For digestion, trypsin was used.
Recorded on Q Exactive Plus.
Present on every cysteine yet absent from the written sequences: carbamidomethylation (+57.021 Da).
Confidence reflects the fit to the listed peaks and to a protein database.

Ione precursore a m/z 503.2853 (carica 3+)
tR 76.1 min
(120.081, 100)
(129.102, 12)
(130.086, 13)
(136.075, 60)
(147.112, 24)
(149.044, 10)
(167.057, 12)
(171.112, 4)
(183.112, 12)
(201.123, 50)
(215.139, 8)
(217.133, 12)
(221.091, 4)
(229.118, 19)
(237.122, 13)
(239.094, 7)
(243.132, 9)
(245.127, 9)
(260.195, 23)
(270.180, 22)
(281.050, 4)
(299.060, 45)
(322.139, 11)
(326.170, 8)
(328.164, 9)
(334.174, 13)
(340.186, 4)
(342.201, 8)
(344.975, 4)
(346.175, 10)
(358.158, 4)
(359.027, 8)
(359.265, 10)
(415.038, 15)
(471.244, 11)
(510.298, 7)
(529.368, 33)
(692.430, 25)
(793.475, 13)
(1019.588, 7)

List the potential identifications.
{"LDIEPFTYGLVLK": "very strong"}

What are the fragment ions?
120.081 is imm(F) | 129.102 is y1-H2O | 130.086 is y1-NH3 | 136.075 is imm(Y) | 147.112 is y1 | 171.112 is GL internal | 201.123 is a2 | 215.139 is IE-CO internal | 217.133 is PF-CO internal | 221.091 is YG internal | 229.118 is b2 | 243.132 is IE internal | 245.127 is PF internal | 260.195 is y2 | 270.180 is GLV internal | 322.139 is TYG internal | 328.164 is PFT-H2O internal | 334.174 is YGL internal | 340.186 is IEP internal | 342.201 is b3 | 346.175 is PFT internal | 358.158 is DIE internal | 359.265 is y3 | 471.244 is b4 | 510.298 is y9-H2O^2+ | 529.368 is y5 | 692.430 is y6 | 793.475 is y7 | 1019.588 is y9-H2O

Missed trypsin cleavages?
There are none.

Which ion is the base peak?
The peak at m/z 120.081 belongs to imm(F), i.e. the immonium ion of phenylalanine.

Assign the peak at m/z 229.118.
It is b2 at m/z 229.118: the first 2 residues (LD), charge 1+.